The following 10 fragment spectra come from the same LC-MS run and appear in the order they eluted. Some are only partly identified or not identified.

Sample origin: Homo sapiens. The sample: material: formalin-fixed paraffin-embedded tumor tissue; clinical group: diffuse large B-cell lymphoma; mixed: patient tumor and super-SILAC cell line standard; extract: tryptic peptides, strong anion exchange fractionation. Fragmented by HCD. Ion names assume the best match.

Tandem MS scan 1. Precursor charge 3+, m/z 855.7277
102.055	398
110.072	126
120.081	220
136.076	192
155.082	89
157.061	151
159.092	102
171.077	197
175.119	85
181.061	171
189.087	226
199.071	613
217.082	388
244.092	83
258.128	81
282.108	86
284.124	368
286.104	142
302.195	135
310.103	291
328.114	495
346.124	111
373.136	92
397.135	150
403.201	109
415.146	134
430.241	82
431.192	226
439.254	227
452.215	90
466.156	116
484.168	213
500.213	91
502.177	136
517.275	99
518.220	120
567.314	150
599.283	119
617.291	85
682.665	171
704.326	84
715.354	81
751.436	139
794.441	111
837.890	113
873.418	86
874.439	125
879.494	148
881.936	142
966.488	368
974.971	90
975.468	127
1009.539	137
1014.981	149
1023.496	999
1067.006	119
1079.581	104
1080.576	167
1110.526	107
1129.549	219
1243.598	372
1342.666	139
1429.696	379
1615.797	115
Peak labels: y10 1129.549 | y11 +N 1243.598 | y12 +V 1342.666 | y13 +S 1429.696 | y13²⁺ 715.354 | y15 +SV 1615.797 | y16²⁺ +F 881.936 | y18²⁺ +GE 974.971 | y19²⁺ +P 1023.496 | y20²⁺ +S 1067.006 | y21²⁺ +S 1110.526 | b2 +ES 217.082 | b3 +E 346.124 | y16-NH3²⁺ 873.418 | y19-NH3²⁺ 1014.981 | b2-H2O 199.071 | b3-H2O 328.114 | b4-H2O 415.146 | b5-H2O 502.177 | a1 102.055 | a2 189.087 | int PG 155.082 | int PGE 284.124 | int PGEF 431.192 | int PGEFSV 617.291 | immonium F 120.081 | y18²⁺+i 975.468
Candidate: ESESSPGEFSVSVNN[Deamidated]RAQRGPC[Carbamidomethyl]LG
Probability correct: 45%
Close rivals: ESESSPGEFSVSVNNRAQ[Deamidated]RGPC[Carbamidomethyl]LG (25%); ESESSPGEFSVSVN[Deamidated]NRAQRGPC[Carbamidomethyl]LG (15%)
These differ only in where the modification sits.
Species: Homo sapiens

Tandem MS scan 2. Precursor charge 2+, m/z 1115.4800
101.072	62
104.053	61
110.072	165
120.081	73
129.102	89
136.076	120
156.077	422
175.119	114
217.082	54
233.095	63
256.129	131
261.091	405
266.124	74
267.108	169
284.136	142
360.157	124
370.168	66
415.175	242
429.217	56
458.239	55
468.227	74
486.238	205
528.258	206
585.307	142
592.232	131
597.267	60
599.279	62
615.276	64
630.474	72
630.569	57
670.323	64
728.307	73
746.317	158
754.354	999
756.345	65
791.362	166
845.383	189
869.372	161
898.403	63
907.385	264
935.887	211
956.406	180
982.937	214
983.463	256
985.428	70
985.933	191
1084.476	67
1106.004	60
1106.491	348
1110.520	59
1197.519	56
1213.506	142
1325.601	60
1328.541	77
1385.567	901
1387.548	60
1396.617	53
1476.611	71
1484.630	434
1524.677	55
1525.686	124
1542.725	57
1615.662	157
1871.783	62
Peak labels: y1 +H 156.077 | y2 +Q 284.136 | y3 +M 415.175 | y4 +L 528.258 | y6 +PE 754.354 | y7 +D 869.372 | y8 +S 956.406 | y9 +Q 1084.476 | y10 +E 1213.506 | y11 +D 1328.541 | y12 +G 1385.567 | y13 +V 1484.630 | y14 +M 1615.662 | y16²⁺ +PT 907.385 | y17²⁺ +G 935.887 | y18²⁺ +V 985.428 | b2 +ME 261.091 | b3 +V 360.157 | b6 +GPT 615.276 | b7 +M 746.317 | b8 +V 845.383 | b14 1476.611 | y2-H2O 266.124 | y2-NH3 267.108 | b6-H2O 597.267 | b7-H2O 728.307 | a2 233.095 | prec-H2O²⁺ 1106.491 | int GPT 256.129 | int PTMV 429.217 | int PTMVG 486.238 | int PELMQ 599.279 | immonium Q 101.072 | immonium M 104.053 | immonium H 110.072
Candidate: MEVGPTMVGDEQSDPELMQH
Probability correct: 99%
Close rivals: n/a
Modifications: none; Precursor error: +3.0 ppm; Backbone bonds with an ion: 16 of 19; Species: Homo sapiens

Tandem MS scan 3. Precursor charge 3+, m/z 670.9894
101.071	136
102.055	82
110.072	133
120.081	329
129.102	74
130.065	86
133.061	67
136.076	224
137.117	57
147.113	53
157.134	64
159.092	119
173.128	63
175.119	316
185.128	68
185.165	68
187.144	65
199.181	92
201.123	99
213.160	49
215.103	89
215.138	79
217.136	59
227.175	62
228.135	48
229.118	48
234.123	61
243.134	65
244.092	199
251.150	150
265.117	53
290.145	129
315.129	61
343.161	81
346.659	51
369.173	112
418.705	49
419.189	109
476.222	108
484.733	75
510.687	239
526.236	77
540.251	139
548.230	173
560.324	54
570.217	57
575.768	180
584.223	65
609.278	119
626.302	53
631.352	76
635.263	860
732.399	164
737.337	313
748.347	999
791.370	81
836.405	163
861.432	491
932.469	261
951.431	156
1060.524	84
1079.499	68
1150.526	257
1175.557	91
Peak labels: y1 +R 175.119 | y2 +D 290.145 | y3 +E 419.189 | y4 +E 548.230 | y5 +S 635.263 | y6 +L 748.347 | y7 +I 861.432 | y8 +A 932.469 | y9 +Q 1060.524 | y10 +D 1175.557 | b2 +LH 251.150 | b5 +N[Deamidated]GW 609.278 | b6 +Q 737.337 | b6²⁺ 369.173 | b7 +V 836.405 | b7²⁺ 418.705 | b8 +D 951.431 | b8²⁺ 476.222 | b9 +Q 1079.499 | b9²⁺ 540.251 | b10 +A 1150.526 | b10²⁺ 575.768 | int AI-CO 157.134 | int LS-CO 173.128 | int AI 185.128 | int IL-CO 199.181 | int LS 201.123 | int VD 215.103 | int IL 227.175 | int QV 228.135 | int DQ 244.092 | int DQA 315.129 | int QVD 343.161 | immonium Q 101.071 | immonium E 102.055 | immonium H 110.072 | immonium W 159.092
Candidate: LHN[Deamidated]GWQVDQAILSEEDR
Probability correct: 98%
Close rivals: n/a
Modifications: deamidation on N3; Precursor error: +1.0 ppm; Backbone bonds with an ion: 13 of 16; Species: Homo sapiens

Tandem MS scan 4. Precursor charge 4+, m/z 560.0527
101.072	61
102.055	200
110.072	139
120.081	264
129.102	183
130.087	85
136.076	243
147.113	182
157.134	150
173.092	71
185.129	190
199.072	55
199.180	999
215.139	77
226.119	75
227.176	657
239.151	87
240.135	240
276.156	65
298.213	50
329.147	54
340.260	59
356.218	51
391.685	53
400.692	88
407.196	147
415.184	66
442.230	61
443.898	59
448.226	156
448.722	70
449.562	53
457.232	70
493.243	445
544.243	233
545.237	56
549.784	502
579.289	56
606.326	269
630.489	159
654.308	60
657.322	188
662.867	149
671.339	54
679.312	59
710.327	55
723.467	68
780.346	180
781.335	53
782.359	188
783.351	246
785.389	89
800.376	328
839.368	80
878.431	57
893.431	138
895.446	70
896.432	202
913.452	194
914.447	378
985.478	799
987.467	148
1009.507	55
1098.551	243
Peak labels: y1 +K 147.113 | y2 +E 276.156 | y3 +M 407.196 | y6 +QLH 785.389 | y7 +E 914.447 | y8 +A 985.478 | y8²⁺ 493.243 | y9 +I 1098.551 | y9²⁺ 549.784 | y10²⁺ +L 606.326 | y11²⁺ +L 662.867 | b6 671.339 | b7 +E 800.376 | b7²⁺ 400.692 | b8 +I 913.452 | b8²⁺ 457.232 | y1-H2O 129.102 | y1-NH3 130.087 | b2-H2O 239.151 | b2-NH3 240.135 | b2-H2O²⁺ 120.081 | b6-NH3 654.308 | b7-H2O 782.359 | b7-NH3 783.351 | b7-H2O²⁺ 391.685 | b8-H2O 895.446 | b8-NH3 896.432 | b8-H2O²⁺ 448.226 | b8-NH3²⁺ 448.722 | b9-NH3 1009.507 | a1 101.072 | int IA-CO 157.134 | int IA 185.129 | int IL-CO 199.180 | int IL 227.176 | int LIA 298.213 | int AEQ 329.147 | int ILL 340.260 | int EIL 356.218 | int PTSE 415.184 | int IAEQ 442.230 | immonium E 102.055 | immonium H 110.072
Candidate: QKPTSEEILLIAEQLHMEK
Probability correct: 99%
Close rivals: n/a
Modifications: none; Precursor error: +2.0 ppm; Backbone bonds with an ion: 11 of 18; Species: Homo sapiens

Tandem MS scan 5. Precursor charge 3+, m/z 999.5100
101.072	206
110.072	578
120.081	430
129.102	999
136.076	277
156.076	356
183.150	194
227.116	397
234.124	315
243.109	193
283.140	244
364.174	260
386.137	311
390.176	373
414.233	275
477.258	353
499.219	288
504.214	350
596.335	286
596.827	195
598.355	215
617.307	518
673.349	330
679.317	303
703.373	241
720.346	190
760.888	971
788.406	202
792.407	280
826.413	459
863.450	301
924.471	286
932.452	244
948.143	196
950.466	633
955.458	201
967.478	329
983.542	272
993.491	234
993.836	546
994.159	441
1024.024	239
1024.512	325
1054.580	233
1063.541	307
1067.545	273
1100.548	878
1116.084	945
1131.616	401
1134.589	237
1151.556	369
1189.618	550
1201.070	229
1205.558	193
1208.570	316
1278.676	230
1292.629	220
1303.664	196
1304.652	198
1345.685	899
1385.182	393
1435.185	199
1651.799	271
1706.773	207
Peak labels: y1 +H 156.076 | y2 +A 227.116 | y3 +H 364.174 | y4 +L 477.258 | y6 +SD 679.317 | y7 +L 792.407 | y8 +A 863.450 | y9 +S 950.466 | y10 +L 1063.541 | y11 +A 1134.589 | y13 +PN 1345.685 | y13²⁺ 673.349 | y16 +DDM 1706.773 | y27²⁺ 1385.182 | b4 414.233 | b6 +AL 598.355 | b10 983.542 | b11 +A 1054.580 | b12²⁺ +H 596.335 | b14²⁺ +VD 703.373 | b15²⁺ +D 760.888 | b16 +M 1651.799 | b16²⁺ 826.413 | b19²⁺ +PNA 967.478 | b20²⁺ +L 1024.024 | b21²⁺ +S 1067.545 | y9-H2O 932.452 | prec-H2O³⁺ 993.491 | prec-NH3³⁺ 993.836 | int PNA 283.140 | immonium H 110.072
Candidate: KVADALTNAVAHVDDMPNALSALSDLHAH
Probability correct: 90%
Close rivals: n/a
Modifications: none; Precursor error: +8.7 ppm; Backbone bonds with an ion: 20 of 28; Species: Homo sapiens

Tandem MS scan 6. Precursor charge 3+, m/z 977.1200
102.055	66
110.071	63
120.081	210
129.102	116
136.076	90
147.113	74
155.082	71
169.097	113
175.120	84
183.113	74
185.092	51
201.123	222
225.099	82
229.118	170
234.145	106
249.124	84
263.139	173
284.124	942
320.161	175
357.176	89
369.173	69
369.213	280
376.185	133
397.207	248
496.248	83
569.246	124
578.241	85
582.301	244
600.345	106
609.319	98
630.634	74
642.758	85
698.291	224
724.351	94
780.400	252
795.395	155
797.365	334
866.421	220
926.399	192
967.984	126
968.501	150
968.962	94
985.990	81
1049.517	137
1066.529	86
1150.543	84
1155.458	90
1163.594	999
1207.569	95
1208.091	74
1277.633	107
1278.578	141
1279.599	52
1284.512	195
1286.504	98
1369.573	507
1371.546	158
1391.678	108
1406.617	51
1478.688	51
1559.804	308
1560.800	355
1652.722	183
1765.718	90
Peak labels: y1 +K 147.113 | y2 +S 234.145 | y5 +FVE 609.319 | y6 +D 724.351 | y7 +A 795.395 | y8 +A 866.421 | y10 +SL 1066.529 | y11 +P 1163.594 | y11²⁺ 582.301 | y15 1559.804 | y15²⁺ 780.400 | y1-H2O 129.102 | y10-NH3 1049.517 | int PAD 284.124 | int PSLA 369.213 | int FVE 376.185 | int PADL 397.207 | immonium E 102.055 | immonium H 110.071 | immonium F 120.081 | y15+i 1560.800
Candidate: [Acetyl]-HC[Carbamidomethyl]IAEVENDEMPADLPSLAADFVESK
Probability correct: 90%
Close rivals: n/a
Modifications: acetylation on the N-terminus and carbamidomethylation on C2; Precursor error: +7.7 ppm; Backbone bonds with an ion: 9 of 25; Species: Homo sapiens

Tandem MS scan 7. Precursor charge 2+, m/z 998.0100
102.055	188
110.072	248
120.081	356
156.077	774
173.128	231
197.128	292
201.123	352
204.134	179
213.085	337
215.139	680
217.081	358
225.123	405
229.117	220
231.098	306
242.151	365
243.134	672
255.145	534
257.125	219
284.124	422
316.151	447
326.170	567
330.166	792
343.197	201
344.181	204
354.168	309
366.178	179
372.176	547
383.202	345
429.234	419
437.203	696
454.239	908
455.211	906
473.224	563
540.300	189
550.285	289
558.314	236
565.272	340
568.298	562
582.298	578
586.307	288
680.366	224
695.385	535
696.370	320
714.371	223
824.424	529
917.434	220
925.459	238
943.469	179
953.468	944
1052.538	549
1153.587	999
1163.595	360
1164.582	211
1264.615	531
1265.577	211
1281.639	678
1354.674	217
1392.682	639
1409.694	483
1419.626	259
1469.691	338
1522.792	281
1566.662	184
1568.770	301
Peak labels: y1 +H 156.077 | y2 +V 255.145 | y3 +Q 383.202 | y4 +A 454.239 | y5 +Q 582.298 | y6 +L 695.385 | y7 +E 824.424 | y8 +E 953.468 | y9 +V 1052.538 | y10 +T 1153.587 | y11 +Q 1281.639 | y12 +Q 1409.694 | y13 +L 1522.792 | b2 +EL 243.134 | b3 +E 372.176 | b4 +T 473.224 | b5 +L 586.307 | b6 +Q 714.371 | b8 +QT 943.469 | y3-NH3 366.178 | y5-NH3 565.272 | y11-NH3 1264.615 | y12-NH3 1392.682 | b2-H2O 225.123 | b3-H2O 354.168 | b4-H2O 455.211 | b5-H2O 568.298 | b8-H2O 925.459 | a1 102.055 | a2 215.139 | a3 344.181 | a5 558.314 | int TV-CO 173.128 | int TV 201.123 | int ET-H2O 213.085 | int VE 229.117 | int ET 231.098 | int LQ 242.151 | int QQ 257.125 | int TLQ 343.197 | immonium H 110.072
Candidate: ELETLQQTVEELQAQVH
Probability correct: 99%
Close rivals: n/a
Modifications: none; Precursor error: +4.9 ppm; Backbone bonds with an ion: 15 of 16; Species: Homo sapiens
Another precursor seems to contribute: SELVVDSQMQSIFTDIGK, charge 2, m/z 999.00; its peaks: y2 204.134 | b2 217.081 | b3 330.166 | b4 429.234 | y12 1354.674 | y13 1469.691 | y14 1568.770

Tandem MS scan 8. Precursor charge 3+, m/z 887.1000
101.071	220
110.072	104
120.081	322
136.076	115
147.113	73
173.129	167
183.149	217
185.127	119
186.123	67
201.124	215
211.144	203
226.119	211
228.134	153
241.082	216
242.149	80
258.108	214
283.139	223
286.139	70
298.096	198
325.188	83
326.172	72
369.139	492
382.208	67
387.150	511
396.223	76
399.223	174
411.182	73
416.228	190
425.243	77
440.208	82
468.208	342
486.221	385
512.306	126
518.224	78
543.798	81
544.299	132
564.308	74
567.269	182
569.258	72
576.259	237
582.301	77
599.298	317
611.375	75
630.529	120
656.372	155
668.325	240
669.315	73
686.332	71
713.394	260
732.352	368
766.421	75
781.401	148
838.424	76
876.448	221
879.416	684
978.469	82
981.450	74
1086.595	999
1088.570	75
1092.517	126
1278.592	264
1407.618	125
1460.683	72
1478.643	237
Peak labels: y3 +HIF 416.228 | y4 +C[Carbamidomethyl] 576.259 | y6 +GV 732.352 | y7 +F 879.416 | y7²⁺ 440.208 | y8 +V 978.469 | y9 +N 1092.517 | y11 +GE 1278.592 | y12 +E 1407.618 | b3 +EEQ 387.150 | b4 +V 486.221 | b5 +I 599.298 | b6 +S 686.332 | y13-H2O 1460.683 | b2-H2O 241.082 | b3-H2O 369.139 | b4-H2O 468.208 | b6-H2O 668.325 | b6-NH3 669.315 | b7-H2O 781.401 | b8-H2O 838.424 | int IS-CO 173.129 | int IS 201.124 | int PQ 226.119 | int QV 228.134 | int EQ 258.108 | int GPQ 283.139 | int C[Carbamidomethyl]H 298.096 | int PQV 325.188 | int GPQV 382.208 | int LGPQ 396.223 | int C[Carbamidomethyl]HI 411.182 | immonium Q 101.071 | immonium H 110.072 | immonium F 120.081
Candidate: EEQVISLGPQVAEGENVFGVC[Carbamidomethyl]HIF isolated at M+1
Probability correct: 80%
Close rivals: EEQVISLGPQ[Deamidated]VAEGENVFGVC[Carbamidomethyl]HIF (10%)
A deamidated peptide is hard to tell from a heavier isotope of the unmodified one.
Species: Homo sapiens

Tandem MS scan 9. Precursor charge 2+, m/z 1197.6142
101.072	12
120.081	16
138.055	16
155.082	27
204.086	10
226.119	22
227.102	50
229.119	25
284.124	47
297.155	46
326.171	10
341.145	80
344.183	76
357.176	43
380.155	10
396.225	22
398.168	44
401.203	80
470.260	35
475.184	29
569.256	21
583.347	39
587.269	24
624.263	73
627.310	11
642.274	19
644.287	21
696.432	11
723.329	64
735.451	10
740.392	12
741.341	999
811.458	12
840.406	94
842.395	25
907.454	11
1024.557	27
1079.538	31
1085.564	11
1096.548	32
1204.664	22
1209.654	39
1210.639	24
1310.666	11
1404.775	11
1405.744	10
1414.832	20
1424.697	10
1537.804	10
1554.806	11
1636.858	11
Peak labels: y3 +PEV 344.183 | y4 +G 401.203 | y6 +GE 587.269 | y7 +G 644.287 | y8 +P 741.341 | y9 +V 840.406 | b2 +LD 229.119 | b3 +Q 357.176 | b4 +I 470.260 | b5 +L 583.347 | b6 +L 696.432 | b7 +N[Deamidated] 811.458 | b10 +GNN 1096.548 | b11 +I 1209.654 | b14 +TML 1554.806 | y3-H2O 326.171 | y6-H2O 569.256 | y8-H2O 723.329 | b10-NH3 1079.538 | b13-NH3 1424.697 | b14-NH3 1537.804 | b15-NH3 1636.858 | int PG 155.082 | int PE 227.102 | int EGP 284.124 | int PGGE 341.145 | int PGGEG 398.168 | immonium Q 101.072
Candidate: LDQILLN[Deamidated]GNNITMLVPGGEGPEV
Probability correct: 98%
Close rivals: n/a
Modifications: deamidation on N7; Precursor error: -0.4 ppm; Backbone bonds with an ion: 14 of 22; Species: Homo sapiens

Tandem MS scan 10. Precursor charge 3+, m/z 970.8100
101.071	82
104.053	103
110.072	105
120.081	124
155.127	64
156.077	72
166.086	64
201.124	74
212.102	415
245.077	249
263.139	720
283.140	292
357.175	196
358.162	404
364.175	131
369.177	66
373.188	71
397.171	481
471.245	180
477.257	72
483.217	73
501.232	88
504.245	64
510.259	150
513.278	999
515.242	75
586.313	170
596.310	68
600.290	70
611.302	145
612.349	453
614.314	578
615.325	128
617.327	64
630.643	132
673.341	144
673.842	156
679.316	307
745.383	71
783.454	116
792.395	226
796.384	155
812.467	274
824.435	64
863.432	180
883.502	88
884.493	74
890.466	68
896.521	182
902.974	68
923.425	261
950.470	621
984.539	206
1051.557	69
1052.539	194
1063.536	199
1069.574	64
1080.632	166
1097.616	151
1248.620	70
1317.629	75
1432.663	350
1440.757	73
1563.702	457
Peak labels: y1 +H 156.077 | y3 +HA 364.175 | y4 +L 477.257 | y6 +SD 679.316 | y7 +L 792.395 | y8 +A 863.432 | y9 +S 950.470 | y10 +L 1063.536 | y12 +NA 1248.620 | y13²⁺ +P 673.341 | y15²⁺ +DM 796.384 | immonium M 104.053 | immonium H 110.072 | y13²⁺+i 673.842
Candidate: [Acetyl]-VADALTNAVAHVDDMPNALSALSDLHAH
Probability correct: 90%
Close rivals: n/a
Modifications: acetylation on the N-terminus; Precursor error: +3.6 ppm; Backbone bonds with an ion: 11 of 27; Species: Homo sapiens